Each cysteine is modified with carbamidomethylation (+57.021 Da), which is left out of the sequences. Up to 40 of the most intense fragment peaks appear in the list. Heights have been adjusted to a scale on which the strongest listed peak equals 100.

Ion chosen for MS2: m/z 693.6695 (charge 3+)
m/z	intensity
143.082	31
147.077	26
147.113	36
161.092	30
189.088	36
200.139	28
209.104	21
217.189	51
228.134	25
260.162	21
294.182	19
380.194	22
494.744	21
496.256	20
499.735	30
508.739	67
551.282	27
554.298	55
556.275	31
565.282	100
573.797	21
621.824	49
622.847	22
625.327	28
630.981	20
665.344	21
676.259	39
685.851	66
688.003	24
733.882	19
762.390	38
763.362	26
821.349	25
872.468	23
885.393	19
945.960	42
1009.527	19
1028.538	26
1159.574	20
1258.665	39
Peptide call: STSSSYHAPAVTQHAPYFK [99%]
PTMs: none
Error: +0.4 ppm
Share of listed intensity explained: 37%
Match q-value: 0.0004
Protein: Thioredoxin-dependent peroxide reductase, mitochondrial (PRDX3, P35705)
Location: 56-74
Specificity: one end was not made by the enzyme
Identified fragments: y1 = 147.113; a2 = 161.092; b2 = 189.088; y2 = 294.182; y8 2+ = 496.256; y4 = 554.298; y5 = 625.327; y17 3+ = 630.981; y12 2+ = 665.344; p-NH3 3+ = 688.003; y13 2+ = 733.882; y6 = 762.390; b15 2+ = 763.362; b8 = 821.349; y17 2+ = 945.960; y11 = 1258.665

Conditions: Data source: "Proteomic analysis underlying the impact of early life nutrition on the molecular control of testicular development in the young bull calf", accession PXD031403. The sample was sourced from Bos taurus. Conditions of this sample: material: testes parenchyma. Proteolysis was carried out with trypsin. Spectra from Q Exactive, fragmentation method HCD.